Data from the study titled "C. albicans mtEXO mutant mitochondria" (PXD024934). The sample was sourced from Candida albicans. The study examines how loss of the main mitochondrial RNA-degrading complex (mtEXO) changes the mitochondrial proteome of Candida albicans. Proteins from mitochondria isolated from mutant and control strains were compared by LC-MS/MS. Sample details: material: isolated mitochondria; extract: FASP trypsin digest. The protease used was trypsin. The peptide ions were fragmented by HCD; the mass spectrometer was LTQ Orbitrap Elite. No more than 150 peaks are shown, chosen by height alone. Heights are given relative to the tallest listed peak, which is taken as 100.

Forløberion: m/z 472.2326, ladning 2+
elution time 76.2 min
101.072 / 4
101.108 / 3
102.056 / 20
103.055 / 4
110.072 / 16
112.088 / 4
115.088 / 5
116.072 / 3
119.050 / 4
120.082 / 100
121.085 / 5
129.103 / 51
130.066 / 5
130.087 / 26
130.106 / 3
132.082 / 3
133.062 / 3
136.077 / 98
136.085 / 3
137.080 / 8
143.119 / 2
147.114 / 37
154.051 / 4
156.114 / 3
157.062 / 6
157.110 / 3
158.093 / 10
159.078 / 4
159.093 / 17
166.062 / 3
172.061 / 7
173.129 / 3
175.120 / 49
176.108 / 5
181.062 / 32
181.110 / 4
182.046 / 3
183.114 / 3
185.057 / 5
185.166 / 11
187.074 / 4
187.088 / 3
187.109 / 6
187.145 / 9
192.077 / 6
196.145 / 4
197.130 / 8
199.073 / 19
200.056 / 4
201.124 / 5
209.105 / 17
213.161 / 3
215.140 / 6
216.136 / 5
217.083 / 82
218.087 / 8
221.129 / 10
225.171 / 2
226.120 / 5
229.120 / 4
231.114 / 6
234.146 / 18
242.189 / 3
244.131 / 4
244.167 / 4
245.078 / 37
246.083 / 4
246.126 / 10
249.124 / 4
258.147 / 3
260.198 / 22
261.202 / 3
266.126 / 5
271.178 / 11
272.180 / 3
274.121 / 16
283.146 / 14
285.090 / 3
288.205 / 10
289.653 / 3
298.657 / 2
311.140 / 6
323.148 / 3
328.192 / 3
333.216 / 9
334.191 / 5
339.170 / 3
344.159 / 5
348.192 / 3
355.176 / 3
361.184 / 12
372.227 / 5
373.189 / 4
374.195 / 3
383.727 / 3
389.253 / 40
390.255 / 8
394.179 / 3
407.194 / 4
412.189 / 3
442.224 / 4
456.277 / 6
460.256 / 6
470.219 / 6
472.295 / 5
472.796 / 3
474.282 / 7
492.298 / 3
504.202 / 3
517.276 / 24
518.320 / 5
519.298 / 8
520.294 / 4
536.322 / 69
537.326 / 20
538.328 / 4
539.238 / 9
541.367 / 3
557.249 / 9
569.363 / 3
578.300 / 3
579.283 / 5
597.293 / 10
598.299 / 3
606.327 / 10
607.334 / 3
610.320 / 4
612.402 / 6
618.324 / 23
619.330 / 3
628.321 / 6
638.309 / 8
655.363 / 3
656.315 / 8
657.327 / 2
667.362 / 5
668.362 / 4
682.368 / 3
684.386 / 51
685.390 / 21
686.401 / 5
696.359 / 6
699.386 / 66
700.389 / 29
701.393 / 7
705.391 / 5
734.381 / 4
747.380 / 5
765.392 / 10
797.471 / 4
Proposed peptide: DEYFTLR, probability 0.98
PTMs: none
Chemical formula: C43H62N10O14
Calculated mass: 942.4447 Da
Mass error: +6.3 ppm
Share of listed intensity explained: 48%
Bonds covered: 5 of 6
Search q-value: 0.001
Source protein: NADH dehydrogenase [ubiquinone] 1 alpha subcomplex subunit 1 (CAALFM_C205760CA, Q59T30)
Species: Candida albicans
Measured neutral mass: 942.451 Da
Residues the ladder does not order: D1-E2
Fragment assignments:
102.06	immonium E
112.09	immonium R-NH3
120.08	immonium F
121.09	immonium F isotope
136.08	immonium Y
137.08	immonium Y isotope
157.11	y1-H2O
158.09	y1-NH3
175.12	y1
187.15	internal TL-CO
197.13	internal TL-H2O
215.14	internal TL
217.08	a2
218.09	a2 isotope
221.13	internal FT-CO
231.11	internal FT-H2O
245.08	b2
246.08	b2 isotope
249.12	internal FT
271.18	y2-NH3
272.18	y2-NH3 isotope
283.15	internal YF-CO
288.21	y2
311.14	internal YF
372.23	y3-NH3
389.25	y3
390.26	y3 isotope
394.18	internal YFT-H2O
412.19	internal YFT
519.30	y4-NH3
536.32	y4
537.33	y4 isotope
538.33	y4 2nd isotope
699.39	y5
700.39	y5 isotope
701.39	y5 2nd isotope